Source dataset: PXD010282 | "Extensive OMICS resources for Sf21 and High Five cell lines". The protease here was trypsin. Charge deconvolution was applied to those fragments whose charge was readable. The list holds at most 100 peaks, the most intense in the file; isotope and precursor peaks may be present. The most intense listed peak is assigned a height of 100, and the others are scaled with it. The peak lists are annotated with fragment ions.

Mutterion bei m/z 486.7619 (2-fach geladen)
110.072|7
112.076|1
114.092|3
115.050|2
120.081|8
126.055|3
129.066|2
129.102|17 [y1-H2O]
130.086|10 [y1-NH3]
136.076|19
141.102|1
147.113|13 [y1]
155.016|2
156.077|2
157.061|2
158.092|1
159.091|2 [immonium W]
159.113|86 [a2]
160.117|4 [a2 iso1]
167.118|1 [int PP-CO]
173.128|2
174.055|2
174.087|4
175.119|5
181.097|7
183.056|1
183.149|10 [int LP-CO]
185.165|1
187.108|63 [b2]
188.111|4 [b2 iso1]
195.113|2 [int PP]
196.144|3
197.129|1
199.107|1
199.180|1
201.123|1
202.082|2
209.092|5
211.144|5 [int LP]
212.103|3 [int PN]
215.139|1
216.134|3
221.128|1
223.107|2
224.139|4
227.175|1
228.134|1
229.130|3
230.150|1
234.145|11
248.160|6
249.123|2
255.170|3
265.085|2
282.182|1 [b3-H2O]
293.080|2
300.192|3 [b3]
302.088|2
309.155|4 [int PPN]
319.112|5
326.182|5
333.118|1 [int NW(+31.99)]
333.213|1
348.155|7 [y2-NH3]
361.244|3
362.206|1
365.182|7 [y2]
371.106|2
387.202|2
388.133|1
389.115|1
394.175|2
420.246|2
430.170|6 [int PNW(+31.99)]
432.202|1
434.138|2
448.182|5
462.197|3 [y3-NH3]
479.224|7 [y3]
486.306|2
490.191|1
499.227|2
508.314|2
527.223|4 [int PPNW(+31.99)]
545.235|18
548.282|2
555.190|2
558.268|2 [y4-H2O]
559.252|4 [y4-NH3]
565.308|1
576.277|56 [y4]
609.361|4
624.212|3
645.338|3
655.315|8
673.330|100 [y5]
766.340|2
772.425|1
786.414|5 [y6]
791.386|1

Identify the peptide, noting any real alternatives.
- SVLPPNW(+31.99)K | fairly confident

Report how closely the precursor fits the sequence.
theoretical_mz=486.7611; error=+1.7 ppm.

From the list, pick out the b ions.
b2 and b3.

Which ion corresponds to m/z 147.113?
The ion at m/z 147.113 is y1, corresponding to the last residue (K), charge 1+.

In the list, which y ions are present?
y1, y2, y3, y4, y5 and y6.